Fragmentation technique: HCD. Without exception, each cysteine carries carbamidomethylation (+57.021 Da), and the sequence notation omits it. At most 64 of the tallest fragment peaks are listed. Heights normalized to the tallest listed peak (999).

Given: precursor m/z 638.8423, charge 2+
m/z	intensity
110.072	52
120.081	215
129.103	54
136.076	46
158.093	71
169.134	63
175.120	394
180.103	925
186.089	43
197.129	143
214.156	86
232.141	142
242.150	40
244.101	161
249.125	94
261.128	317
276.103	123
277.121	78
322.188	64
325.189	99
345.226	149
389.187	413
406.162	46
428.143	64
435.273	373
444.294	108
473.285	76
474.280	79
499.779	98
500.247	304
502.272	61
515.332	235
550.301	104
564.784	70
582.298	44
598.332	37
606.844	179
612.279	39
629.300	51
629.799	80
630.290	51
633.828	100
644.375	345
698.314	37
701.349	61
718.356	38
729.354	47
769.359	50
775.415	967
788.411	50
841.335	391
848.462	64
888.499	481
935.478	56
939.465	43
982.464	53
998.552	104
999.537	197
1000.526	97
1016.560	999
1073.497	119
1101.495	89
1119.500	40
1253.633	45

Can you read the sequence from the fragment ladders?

Precursor: m/z 638.8423; charge: 2+; neutral mass: 1275.670 Da.

y ions: C-terminus first, starting mass water plus a proton (19.018):
y1 175.120: +156.102 = R
y2 232.141: +57.021 = G
y3 345.226: +113.085 = L/I
y4 444.294: +99.068 = V
y5 515.332: +71.038 = A
y6 644.375: +129.043 = E
y7 775.415: +131.040 = M
y8 888.499: +113.084 = L/I
y9 1016.560: +128.061 = Q
Step from the final y ion to the whole peptide (MH+): 260.12 = a gap consistent with L/I + M(+15.99), or P + Y

From a start of one proton (1.007), the b ions read from the N-terminal end:
b2 261.128: +260.121 = a gap consistent with L/I + M(+15.99), or P + Y
b3 389.187: +128.059 = Q
b4 502.272: +113.085 = L/I

What the steps support is [260.121 Da]QLMEAVLGR; they leave the rest open. Read L as L or I.

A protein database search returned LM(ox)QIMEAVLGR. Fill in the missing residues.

260.121 = LM(ox) (calculated 260.119)
Its calculated mass is 1275.668 Da, and the precursor gives 1275.670.

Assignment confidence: very strong
Labelled peaks: 175.120 = y1, 232.141 = y2, 345.226 = y3, 444.294 = y4, 515.332 = y5, 644.375 = y6, 775.415 = y7, 888.499 = y8, 1016.560 = y9, 582.298 = y10++, 261.128 = b2, 389.187 = b3, 502.272 = b4, 158.093 = y1-NH3, 998.552 = y9-H2O, 999.537 = y9-NH3, 499.779 = y9-H2O++, 550.301 = y10-CH4SO++, 197.129 = b2-CH4SO, 325.189 = b3-CH4SO, 606.844 = p-CH4SO++, 214.156 = internal QI-CO, 242.150 = internal QI, 276.103 = internal M(ox)Q